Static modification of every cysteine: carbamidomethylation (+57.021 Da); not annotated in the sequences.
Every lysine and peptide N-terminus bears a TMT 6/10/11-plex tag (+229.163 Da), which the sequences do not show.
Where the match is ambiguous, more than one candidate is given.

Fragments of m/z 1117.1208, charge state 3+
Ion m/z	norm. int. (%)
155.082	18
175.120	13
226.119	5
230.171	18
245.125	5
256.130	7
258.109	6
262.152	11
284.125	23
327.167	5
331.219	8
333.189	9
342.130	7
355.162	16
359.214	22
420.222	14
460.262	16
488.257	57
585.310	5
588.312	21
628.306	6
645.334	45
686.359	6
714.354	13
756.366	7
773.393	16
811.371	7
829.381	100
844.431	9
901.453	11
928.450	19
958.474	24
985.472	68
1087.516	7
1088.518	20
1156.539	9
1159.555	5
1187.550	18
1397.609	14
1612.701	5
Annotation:
int(PG) 155.082
y1 175.120
int(APG) 226.119
intact tag 230.171
y2-NH3 245.125
int(PAS) 256.130
int(GEA) 258.109
y2 262.152
int(PGE) 284.125
int(PASA) 327.167
a1 331.219
y3 333.189
int(PED) 342.130
int(APGE) 355.162
b1 359.214
y4 420.222
a2 460.262
b2 488.257
b3 585.310
y6 588.312
y7-NH3 628.306
y7 645.334
a4 686.359
b4 714.354
y8-NH3 756.366
y8 773.393
b5-H2O 811.371
b5 829.381
y9 844.431
y10 901.453
b6 928.450
y11 958.474
b7 985.472
y12 1087.516
y13-H3PO4 1156.539
a9 1159.555
b9 1187.550
Sequence: EEPEDVGMAPGEAS[+79.9663]QGSDS[+79.9663]EGGAQGPASASR - uncertain / EEPEDVGMAPGEASQGS[+79.9663]DS[+79.9663]EGGAQGPASASR - uncertain / EEPEDVGMAPGEAS[+79.9663]QGS[+79.9663]DSEGGAQGPASASR - outside chance
Species: Mus musculus
Neutral mass: 3348.341 Da

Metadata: The analysed material came from Mus musculus. Recorded for this sample: strain: C57BL/6J; material: pancreatic islets.